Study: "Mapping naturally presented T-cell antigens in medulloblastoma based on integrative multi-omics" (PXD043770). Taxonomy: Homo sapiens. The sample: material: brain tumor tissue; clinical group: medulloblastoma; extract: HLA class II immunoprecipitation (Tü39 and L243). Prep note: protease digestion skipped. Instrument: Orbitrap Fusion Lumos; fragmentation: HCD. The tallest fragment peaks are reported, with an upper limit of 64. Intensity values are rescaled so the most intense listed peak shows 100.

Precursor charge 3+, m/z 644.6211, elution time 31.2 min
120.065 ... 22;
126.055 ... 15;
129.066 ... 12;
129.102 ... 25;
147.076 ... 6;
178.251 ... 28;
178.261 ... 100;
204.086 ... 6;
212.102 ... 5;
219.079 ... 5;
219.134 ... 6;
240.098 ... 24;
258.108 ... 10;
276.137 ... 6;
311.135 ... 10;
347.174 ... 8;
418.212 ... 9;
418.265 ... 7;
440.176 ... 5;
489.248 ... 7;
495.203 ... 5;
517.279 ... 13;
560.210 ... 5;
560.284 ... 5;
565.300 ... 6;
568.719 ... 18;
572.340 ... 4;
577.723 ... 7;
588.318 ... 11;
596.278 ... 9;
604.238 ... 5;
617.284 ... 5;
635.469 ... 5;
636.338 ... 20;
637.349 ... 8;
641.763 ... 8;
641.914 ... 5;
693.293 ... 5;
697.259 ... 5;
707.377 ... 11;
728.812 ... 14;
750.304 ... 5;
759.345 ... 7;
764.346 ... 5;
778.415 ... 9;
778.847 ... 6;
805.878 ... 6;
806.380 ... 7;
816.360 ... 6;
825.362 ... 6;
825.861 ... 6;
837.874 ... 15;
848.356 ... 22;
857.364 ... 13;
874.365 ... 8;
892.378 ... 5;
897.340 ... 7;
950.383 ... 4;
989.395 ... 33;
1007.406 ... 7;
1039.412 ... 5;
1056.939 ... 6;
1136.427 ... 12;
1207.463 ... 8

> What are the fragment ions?
y1 +T = 120.065, y2 +V = 219.134, y4 +KA = 418.265, y7 +SAM = 707.377, y8 +A = 778.415, y15++ = 837.874, b2 +EQ = 258.108, b7 = 892.378, b8 +D = 1007.406, b9++ +M(ox) = 577.723, b15++ = 857.364, y15-CH4SO++ = 805.878, b2-H2O = 240.098, b3-H2O = 311.135, b4-H2O = 440.176, b5-H2O = 596.278, b6-H2O = 759.345, b7-H2O = 874.365, b8-H2O = 989.395, b8-H2O++ = 495.203, b9-H2O = 1136.427, b9-H2O++ = 568.719, b10-H2O = 1207.463, b10-H2O++ = 604.238, b15-H2O++ = 848.356, M(ox)A internal = 219.079, SAMK internal = 418.212, y15-CH4SO++ M+1 = 806.380

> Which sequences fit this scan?
EQAERYDDM(ox)ASAMKAVT
Estimated probability: 98%
Alternatives: -